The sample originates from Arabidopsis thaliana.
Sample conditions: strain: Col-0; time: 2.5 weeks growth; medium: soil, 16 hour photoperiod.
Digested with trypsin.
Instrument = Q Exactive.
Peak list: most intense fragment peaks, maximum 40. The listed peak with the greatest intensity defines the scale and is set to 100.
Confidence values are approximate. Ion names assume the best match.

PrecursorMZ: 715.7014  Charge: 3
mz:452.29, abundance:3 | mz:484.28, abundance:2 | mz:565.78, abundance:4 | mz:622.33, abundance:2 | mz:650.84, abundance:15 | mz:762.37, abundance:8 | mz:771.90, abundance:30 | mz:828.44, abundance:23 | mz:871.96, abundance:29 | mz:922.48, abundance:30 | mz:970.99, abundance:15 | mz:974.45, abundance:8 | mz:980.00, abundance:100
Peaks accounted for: y7 at 762.37 | y9 at 974.45 | y10 2+ at 565.78 | y11 2+ at 622.33 | y12 2+ at 650.84 | y14 2+ at 771.90 | y15 2+ at 828.44 | y16 2+ at 871.96 | y17 2+ at 922.48 | y18 2+ at 980.00 | y18-H2O 2+ at 970.99
Peptide matches:
1) SVDTSLLEGLRPDSTEAQAR (99%)
Chemical formula: C88H149N27O35
Bond coverage: 10 of 19
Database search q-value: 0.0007
Order not shown by the fragments: S1-V2, L7-E8, P12-D13, S14-R20